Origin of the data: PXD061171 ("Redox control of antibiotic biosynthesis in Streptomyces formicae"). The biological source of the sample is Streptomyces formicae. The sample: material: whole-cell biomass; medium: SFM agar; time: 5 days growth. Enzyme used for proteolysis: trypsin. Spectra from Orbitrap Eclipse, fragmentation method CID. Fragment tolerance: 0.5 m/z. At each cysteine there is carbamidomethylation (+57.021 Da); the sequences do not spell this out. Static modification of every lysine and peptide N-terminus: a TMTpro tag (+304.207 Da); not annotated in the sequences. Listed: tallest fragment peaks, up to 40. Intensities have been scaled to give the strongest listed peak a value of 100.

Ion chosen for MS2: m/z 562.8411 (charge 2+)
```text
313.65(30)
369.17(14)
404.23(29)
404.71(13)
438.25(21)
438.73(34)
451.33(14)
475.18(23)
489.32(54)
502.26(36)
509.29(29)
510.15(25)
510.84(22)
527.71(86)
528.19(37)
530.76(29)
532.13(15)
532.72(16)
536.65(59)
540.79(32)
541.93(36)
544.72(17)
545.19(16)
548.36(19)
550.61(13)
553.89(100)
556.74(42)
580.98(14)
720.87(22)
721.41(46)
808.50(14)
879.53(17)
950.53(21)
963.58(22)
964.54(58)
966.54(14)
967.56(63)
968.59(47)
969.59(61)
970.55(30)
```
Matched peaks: 721.41 y7; 404.23 b1; 475.18 b2; 808.50 b5; 879.53 b6; 950.53 b7; 553.89 parent-H2O^2
Leading candidate: VAVYAAAR [almost certain, 99%]
Molecular formula: C45[13C]7H86N12[15N]2O13
Backbone bonds with an ion: 5 of 7
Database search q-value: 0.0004
Protein match: Uncharacterized protein (KY5_0196, A0A291Q141)
Taxon: Streptomyces formicae